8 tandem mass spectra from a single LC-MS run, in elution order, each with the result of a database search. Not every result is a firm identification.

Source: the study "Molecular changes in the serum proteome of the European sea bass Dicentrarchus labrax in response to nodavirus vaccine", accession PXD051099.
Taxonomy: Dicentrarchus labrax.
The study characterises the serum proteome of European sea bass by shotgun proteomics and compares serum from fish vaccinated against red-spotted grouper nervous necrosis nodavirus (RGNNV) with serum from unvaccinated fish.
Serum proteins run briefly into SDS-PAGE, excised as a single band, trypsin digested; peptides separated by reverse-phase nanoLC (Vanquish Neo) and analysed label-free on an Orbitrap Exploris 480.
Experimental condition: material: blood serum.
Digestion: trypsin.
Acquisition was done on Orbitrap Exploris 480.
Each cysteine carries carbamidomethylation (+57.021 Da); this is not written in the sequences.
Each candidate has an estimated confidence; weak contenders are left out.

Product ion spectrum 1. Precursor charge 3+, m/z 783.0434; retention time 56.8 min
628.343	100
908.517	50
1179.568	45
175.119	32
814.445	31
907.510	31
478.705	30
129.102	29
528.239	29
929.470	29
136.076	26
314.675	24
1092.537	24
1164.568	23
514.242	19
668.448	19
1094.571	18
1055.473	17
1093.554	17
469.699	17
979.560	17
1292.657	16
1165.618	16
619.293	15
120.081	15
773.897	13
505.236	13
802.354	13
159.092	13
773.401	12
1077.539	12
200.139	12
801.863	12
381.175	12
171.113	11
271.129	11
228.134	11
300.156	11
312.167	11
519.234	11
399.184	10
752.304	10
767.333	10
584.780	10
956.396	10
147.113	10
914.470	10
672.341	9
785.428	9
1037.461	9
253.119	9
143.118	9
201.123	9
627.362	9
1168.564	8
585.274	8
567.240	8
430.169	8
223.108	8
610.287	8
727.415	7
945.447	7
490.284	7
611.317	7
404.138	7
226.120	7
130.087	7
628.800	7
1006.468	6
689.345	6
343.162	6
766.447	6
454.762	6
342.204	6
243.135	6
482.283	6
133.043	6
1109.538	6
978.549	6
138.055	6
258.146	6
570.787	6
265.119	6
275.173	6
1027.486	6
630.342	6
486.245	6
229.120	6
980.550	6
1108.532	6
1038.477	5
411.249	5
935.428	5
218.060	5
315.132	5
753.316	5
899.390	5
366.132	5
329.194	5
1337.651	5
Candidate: EYHQGHFGVISYDSVPQIN(deam)R (prob. 0.75) / EYHQGHFGVISYDSVPQ(deam)INR (prob. 0.20)
Protein match: Alpha-2-macroglobulin (LOC127362165, A0A8P4G730)
What each peak is under the best match: 628.343 y5 | 1179.568 y10 | 175.119 y1 | 814.445 y7 | 478.705 b8^2+ | 528.239 b9^2+ | 929.470 y8 | 136.076 Imm-Y | 314.675 y5^2+ | 1092.537 y9 | 1055.473 b9 | 469.699 b8-18^2+ | 1292.657 y11 | 619.293 b11-18^2+ | 120.081 Imm-F | 802.354 b14-17^2+ | 801.863 b14-18^2+ | 519.234 b9-18^2+ | 752.304 b6 | 767.333 b13^2+ | 584.780 b10^2+ | 956.396 b8 | 1037.461 b9-18 | 201.123 internal IS | 1168.564 b10 | 430.169 b3 | 727.415 y6 | 611.317 y5-17 | 226.120 internal PQ | 1109.538 y19^2+ | 265.119 a2 | 229.120 internal IN(deam) | 899.390 b7 | 366.132 internal SYD

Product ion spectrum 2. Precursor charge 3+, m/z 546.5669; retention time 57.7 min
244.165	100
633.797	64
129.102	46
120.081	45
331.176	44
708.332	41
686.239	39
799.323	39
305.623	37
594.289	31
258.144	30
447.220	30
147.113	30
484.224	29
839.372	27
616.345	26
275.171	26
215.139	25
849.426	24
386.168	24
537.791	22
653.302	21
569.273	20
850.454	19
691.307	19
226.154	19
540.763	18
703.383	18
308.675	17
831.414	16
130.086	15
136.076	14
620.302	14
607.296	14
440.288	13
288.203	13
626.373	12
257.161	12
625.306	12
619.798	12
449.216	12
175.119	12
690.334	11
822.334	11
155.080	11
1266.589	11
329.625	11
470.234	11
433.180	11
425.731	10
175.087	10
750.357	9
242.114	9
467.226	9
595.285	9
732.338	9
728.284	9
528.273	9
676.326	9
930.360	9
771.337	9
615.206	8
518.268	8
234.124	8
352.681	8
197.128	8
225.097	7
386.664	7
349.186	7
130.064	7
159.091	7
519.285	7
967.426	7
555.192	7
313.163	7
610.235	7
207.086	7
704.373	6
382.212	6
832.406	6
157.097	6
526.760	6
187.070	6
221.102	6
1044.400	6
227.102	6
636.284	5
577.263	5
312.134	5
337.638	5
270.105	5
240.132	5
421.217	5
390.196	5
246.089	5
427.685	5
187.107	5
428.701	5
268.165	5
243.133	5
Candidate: AN(deam)AHCMLMNFGDQK (prob. 0.98)
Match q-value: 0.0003
What each peak is: 129.102 y1-18 | 120.081 Imm-F | 708.332 y6 | 686.239 b6 | 799.323 b7 | 594.289 y5 | 258.144 y2-17 | 447.220 y4 | 147.113 y1 | 839.372 y7 | 275.171 y2 | 691.307 y6-17 | 130.086 y1-17 | 257.161 y2-18 | 822.334 y7-17 | 930.360 b8 | 555.192 b5 | 187.070 b2 | 1044.400 b9 | 577.263 y5-17 | 390.196 y3

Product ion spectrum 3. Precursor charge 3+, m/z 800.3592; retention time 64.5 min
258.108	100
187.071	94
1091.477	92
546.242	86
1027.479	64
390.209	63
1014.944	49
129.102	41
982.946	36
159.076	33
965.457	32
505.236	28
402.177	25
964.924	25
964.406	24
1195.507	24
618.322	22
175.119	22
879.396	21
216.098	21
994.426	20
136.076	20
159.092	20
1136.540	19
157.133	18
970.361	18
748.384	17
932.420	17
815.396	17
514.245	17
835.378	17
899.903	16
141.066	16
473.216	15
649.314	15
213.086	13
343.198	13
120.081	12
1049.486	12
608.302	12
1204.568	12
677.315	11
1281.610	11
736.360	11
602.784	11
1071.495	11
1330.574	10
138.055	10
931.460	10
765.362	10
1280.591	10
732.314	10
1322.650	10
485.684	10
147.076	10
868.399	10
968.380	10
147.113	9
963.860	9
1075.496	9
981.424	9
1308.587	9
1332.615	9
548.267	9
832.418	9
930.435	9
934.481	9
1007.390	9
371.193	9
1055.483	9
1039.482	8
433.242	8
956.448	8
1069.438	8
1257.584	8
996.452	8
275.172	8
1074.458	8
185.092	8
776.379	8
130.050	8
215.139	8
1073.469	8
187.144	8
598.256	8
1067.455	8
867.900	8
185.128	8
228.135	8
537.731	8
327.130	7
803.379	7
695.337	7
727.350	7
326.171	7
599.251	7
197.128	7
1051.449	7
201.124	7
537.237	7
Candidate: GEALTEETDVQLPDNM(ox)IDGSAR + a sodium ion in place of a proton (+21.982 Da) (site open) (prob. 0.90)
What each peak is: 258.108 b3 | 187.071 b2 | 1091.477 y10 | 546.242 y10^2+ | 1027.479 y10-64 | 390.209 y4 | 1014.944 y18^2+ | 982.946 y18-64^2+ | 159.076 a2 | 505.236 y5 | 964.406 y17^2+ | 1195.507 b11 | 618.322 y6 | 175.119 y1 | 879.396 y8 | 216.098 internal GSA | 994.426 y9 | 157.133 internal AL-28 | 932.420 y17-64^2+ | 815.396 y8-64 | 514.245 y10-64^2+ | 835.378 y15^2+ | 899.903 y16^2+ | 213.086 internal PD | 343.198 a4 | 1204.568 y11 | 602.784 y11^2+ | 1071.495 y19^2+ | 765.362 y7 | 1280.591 a12 | 868.399 y16-64^2+ 13C | 968.380 b9 | 1308.587 b12 | 1332.615 y12 | 371.193 b4 | 1039.482 y19-64^2+ | 1074.458 y10-17 | 185.092 internal PD-28 | 215.139 internal LT | 1073.469 y10-18 | 187.144 internal LT-28 | 1067.455 b10 | 867.900 y16-64^2+ | 185.128 internal AL | 228.135 internal VQ | 537.731 y10-17^2+ | 327.130 internal PDN | 803.379 y15-64^2+ | 326.171 internal LPD | 197.128 internal LT-18 | 537.237 y10-18^2+

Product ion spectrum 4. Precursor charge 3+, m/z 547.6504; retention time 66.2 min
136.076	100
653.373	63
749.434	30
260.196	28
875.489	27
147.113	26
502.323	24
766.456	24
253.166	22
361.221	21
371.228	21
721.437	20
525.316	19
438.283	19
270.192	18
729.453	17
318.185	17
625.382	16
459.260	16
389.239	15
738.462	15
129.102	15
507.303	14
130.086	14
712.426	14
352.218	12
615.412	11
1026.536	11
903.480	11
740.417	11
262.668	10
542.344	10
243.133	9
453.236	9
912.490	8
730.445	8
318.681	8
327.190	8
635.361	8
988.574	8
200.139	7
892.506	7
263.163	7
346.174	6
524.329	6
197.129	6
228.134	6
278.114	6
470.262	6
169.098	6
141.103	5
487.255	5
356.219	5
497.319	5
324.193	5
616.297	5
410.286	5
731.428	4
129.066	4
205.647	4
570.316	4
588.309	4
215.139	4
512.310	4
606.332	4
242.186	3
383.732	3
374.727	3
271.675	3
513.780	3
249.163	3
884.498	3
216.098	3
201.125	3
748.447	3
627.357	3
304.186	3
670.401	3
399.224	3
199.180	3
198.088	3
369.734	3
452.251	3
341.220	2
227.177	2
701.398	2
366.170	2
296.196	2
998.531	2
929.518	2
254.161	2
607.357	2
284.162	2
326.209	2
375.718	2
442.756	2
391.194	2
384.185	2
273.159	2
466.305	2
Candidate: LRPASQLYN(-nh3)IIEIK (prob. 0.70) / anything else (prob. 0.30)
What each peak is: 136.076 Imm-Y | 653.373 b6 | 749.434 b7-17 | 260.196 y2 | 875.489 y7 | 147.113 y1 | 502.323 y4 | 766.456 b7 | 253.166 b2-17 | 371.228 y3-18 | 525.316 b5 | 438.283 b4 | 270.192 b2 | 318.185 b6-18^2+ | 625.382 a6 | 389.239 y3 | 738.462 a7 | 129.102 y1-18 | 507.303 b5-18 | 130.086 y1-17 | 712.426 y6 | 615.412 y5 | 1026.536 b9 | 243.133 internal IE | 453.236 internal N(-nh3)IIE | 912.490 b8-17 | 318.681 b6-17^2+ | 327.190 b6^2+ | 635.361 b6-18 | 988.574 y8 | 263.163 b5^2+ | 169.098 internal PA | 141.103 internal PA-28 | 487.255 internal LYN(-nh3)I | 356.219 internal IIE | 497.319 a5 | 324.193 internal N(-nh3)II | 410.286 a4 | 570.316 b10^2+ | 215.139 internal IE-28 | 242.186 y2-18 | 383.732 b7^2+ | 374.727 b7-18^2+ | 216.098 internal SQ | 748.447 b7-18 | 199.180 internal II-28 | 198.088 internal SQ-18 | 227.177 internal II | 929.518 b8 | 254.161 internal RP

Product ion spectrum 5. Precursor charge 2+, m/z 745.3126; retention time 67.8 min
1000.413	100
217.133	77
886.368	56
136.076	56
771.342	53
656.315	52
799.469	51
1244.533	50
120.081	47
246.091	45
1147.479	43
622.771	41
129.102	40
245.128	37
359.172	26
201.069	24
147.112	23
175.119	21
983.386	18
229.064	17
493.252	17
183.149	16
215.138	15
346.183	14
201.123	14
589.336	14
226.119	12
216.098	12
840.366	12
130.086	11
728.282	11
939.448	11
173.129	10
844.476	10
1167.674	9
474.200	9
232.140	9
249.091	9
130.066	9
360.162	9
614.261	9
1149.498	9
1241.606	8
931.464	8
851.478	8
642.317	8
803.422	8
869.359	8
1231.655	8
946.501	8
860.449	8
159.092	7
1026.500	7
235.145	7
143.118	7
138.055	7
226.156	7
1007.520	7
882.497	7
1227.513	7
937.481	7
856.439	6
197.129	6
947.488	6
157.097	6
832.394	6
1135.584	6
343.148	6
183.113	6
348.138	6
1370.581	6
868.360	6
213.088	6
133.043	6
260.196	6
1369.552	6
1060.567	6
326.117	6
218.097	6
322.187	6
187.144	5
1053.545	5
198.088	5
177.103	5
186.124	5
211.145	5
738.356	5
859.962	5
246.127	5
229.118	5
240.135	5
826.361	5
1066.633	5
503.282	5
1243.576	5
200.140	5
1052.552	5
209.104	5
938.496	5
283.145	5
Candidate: MNPFNN(deam)DYFNGR (prob. 0.98)
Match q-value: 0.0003 | Protein match: Complement component C9 (A0A8C4F532)
What each peak is: 1000.413 y8 | 217.133 internal PF-28 | 886.368 y7 | 136.076 Imm-Y | 771.342 y6 | 656.315 y5 | 1244.533 y10 | 120.081 Imm-F | 246.091 b2 | 1147.479 y9 | 622.771 y10^2+ | 245.128 internal PF | 359.172 internal NPF | 175.119 y1 | 983.386 y8-17 | 229.064 b2-17 | 493.252 y4 | 346.183 y3 | 474.200 internal PFNN(deam) | 232.140 y2 | 614.261 y10-17^2+ | 1227.513 y10-17 | 868.360 y7-18 | 326.117 b3-17 | 218.097 a2

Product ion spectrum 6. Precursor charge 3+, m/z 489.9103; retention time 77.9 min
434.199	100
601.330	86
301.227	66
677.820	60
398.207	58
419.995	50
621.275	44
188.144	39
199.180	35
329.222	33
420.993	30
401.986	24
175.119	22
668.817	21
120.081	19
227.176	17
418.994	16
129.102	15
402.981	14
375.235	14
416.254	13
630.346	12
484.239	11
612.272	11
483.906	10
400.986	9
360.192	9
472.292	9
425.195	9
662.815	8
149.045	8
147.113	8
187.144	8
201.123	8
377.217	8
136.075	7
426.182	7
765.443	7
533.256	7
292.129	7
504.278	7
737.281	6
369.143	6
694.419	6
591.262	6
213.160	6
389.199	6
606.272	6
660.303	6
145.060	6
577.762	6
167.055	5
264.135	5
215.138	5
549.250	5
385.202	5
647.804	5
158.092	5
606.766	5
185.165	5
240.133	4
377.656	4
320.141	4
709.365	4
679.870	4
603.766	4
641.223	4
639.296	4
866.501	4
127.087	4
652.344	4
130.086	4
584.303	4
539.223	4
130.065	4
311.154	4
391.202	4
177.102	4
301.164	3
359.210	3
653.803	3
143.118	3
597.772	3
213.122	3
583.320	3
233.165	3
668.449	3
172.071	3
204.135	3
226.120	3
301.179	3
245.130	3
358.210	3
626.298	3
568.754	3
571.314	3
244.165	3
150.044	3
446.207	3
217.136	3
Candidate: ILSGFVPDPESLR + a calcium ion in place of two protons (+37.947 Da) (site open) (prob. 0.90)
Protein match: Alpha-2-macroglobulin (LOC127362165, A0A8P4G730)
What each peak is: 601.330 y5 | 677.820 y12^2+ | 621.275 y11^2+ | 199.180 a2 | 175.119 y1 | 668.817 y12-18^2+ | 120.081 Imm-F | 227.176 b2 | 375.235 y3 | 484.239 precursor-17^3+ | 612.272 y11-18^2+ | 483.906 precursor-18^3+ | 426.182 y7^2+ | 292.129 internal SGF | 504.278 y4 | 737.281 y6-17 | 369.143 y6-17^2+ | 577.762 y10^2+ | 549.250 y9^2+ | 158.092 y1-17 | 377.656 y6^2+ | 584.303 y5-17 | 583.320 y5-18 | 358.210 y3-17 | 568.754 y10-18^2+

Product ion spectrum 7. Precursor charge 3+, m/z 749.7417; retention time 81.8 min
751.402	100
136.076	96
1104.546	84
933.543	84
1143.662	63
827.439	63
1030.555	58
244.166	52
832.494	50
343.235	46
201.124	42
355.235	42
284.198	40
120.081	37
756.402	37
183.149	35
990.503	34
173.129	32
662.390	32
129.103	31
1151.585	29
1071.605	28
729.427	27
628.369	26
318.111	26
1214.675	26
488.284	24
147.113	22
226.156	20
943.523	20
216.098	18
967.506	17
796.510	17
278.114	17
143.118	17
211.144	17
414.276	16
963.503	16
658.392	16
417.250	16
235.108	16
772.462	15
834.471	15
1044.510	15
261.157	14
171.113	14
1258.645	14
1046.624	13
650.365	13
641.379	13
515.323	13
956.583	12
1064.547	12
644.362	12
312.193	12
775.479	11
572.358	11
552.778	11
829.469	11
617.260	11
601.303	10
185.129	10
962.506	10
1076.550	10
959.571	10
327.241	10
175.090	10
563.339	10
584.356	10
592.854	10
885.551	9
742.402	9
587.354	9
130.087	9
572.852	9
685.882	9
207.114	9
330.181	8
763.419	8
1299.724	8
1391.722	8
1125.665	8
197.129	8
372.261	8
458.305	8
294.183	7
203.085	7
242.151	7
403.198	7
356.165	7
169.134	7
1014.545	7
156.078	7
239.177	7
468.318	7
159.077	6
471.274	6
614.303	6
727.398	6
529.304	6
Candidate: VRTNIGN(deam)AYNPLTGIFTAPVK (prob. 0.95)
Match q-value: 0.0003 | Protein match: C1q domain-containing protein (LOC127368403, A0A8C4E9R9)
What each peak is: 136.076 Imm-Y | 1104.546 b10 | 933.543 y9 | 827.439 b8 | 832.494 y8 | 343.235 y3 | 120.081 b2-17^2+ | 756.402 b7 | 990.503 b9 | 662.390 y6 | 129.103 y1-18 | 147.113 y1 | 414.276 y4 | 1046.624 y10 | 641.379 b6 | 515.323 y5 | 312.193 internal PLT | 775.479 y7 | 552.778 b10^2+ | 601.303 b11^2+ | 962.506 a9 | 1076.550 a10 | 563.339 y11-18^2+ | 584.356 b5 | 130.087 y1-17 | 1125.665 y11-18 | 294.183 internal PLT-18 | 471.274 b4

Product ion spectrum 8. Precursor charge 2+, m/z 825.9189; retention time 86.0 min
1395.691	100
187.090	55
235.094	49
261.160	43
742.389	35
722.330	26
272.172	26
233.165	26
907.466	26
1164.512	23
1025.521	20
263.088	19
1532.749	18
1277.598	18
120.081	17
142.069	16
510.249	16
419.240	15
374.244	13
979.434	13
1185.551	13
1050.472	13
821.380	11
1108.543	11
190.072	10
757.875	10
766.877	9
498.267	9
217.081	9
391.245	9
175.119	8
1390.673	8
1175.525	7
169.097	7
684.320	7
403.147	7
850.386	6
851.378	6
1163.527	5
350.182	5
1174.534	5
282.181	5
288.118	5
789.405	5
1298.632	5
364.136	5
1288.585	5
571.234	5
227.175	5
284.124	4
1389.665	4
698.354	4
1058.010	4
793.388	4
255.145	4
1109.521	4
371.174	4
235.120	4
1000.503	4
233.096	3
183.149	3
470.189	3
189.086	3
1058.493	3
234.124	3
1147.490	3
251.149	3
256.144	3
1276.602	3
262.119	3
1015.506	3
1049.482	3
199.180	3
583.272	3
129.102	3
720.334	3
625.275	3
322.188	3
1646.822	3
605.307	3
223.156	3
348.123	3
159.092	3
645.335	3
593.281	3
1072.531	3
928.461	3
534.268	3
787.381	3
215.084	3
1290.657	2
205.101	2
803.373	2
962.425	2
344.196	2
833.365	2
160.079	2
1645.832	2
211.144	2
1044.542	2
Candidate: FLILNAQ(deam)QPDGMFR (prob. 0.80) / FLILNAQQ(deam)PDGMFR (prob. 0.20)
Protein match: Complement C3 (LOC127354389, A0A8C4HN87)
What each peak is under the best match: 261.160 b2 | 722.330 y6 | 233.165 a2 | 1164.512 y10 | 1277.598 y11 | 120.081 Imm-F | 510.249 y4 | 374.244 b3 | 979.434 y8 | 1050.472 y9 | 175.119 y1 | 1390.673 y12 | 850.386 y7 | 470.189 internal Q(deam)QPD | 1147.490 y10-17 | 625.275 y5 | 322.188 y2 | 833.365 y7-17